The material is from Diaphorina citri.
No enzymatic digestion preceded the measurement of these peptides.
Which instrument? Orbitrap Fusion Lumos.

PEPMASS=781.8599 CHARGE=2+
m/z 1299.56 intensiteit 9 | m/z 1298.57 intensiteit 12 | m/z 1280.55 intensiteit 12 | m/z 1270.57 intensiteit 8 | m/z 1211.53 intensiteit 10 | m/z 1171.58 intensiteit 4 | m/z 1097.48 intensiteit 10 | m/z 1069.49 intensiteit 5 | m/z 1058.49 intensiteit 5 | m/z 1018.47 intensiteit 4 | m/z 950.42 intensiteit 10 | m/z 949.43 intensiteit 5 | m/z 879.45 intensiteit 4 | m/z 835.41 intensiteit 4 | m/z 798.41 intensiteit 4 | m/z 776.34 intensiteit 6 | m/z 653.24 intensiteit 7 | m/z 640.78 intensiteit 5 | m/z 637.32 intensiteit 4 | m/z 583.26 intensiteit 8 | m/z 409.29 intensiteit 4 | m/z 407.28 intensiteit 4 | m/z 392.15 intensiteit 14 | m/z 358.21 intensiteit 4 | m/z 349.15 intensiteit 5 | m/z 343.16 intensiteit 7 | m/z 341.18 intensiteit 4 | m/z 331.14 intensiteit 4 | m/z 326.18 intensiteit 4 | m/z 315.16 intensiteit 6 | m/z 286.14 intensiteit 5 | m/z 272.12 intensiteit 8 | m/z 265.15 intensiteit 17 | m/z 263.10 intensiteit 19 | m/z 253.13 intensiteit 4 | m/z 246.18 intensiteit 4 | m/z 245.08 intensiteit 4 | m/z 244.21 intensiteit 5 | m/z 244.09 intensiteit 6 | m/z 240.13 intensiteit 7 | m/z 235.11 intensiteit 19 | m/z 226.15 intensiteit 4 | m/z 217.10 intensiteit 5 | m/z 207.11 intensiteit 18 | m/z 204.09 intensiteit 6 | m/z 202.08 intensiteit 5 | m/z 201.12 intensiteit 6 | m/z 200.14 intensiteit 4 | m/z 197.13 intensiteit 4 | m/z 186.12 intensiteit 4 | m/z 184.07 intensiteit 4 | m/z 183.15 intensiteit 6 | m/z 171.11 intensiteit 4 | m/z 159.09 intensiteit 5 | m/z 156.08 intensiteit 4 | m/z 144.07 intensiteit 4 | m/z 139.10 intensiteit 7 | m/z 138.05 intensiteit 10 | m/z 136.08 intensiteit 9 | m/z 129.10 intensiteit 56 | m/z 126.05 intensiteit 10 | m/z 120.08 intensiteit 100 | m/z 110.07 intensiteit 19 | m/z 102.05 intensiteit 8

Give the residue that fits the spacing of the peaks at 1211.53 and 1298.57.
The interval measures 87.04 and matches serine (S), residue mass 87.03.

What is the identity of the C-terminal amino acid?
It is valine (V).

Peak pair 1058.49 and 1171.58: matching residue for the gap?
The gap comes to 113.09. The residue that fits is leucine or isoleucine (L/I), residue mass 113.08.

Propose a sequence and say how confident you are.
FDEIDRSSFNSFV (near certain, 99%)

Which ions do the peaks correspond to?
ion	m/z
imm(F)	120.08
b2	263.10
a2	235.11
y2	265.15
b3	392.15
b11-H2O	1280.55
b11	1298.57
b9	1097.48
b10	1211.53
b8	950.42
a11	1270.57
imm(E)	102.05
int(SFN)	349.15
int(NS)	202.08
a9	1069.49
y9	1058.49
b11-H2O++	640.78
int(NS-H2O)	184.07
int(DE)	245.08
y10	1171.58
int(SFN-H2O)	331.14

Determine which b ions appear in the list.
b2, b3, b8, b9, b10 and b11.

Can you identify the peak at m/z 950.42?
m/z 950.42: b8, the first 8 residues (FDEIDRSS), charge 1+.

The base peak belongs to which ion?
m/z 120.08: imm(F), the immonium ion of phenylalanine.

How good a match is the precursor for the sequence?
Error +0.2 ppm vs. calculated m/z 781.8597.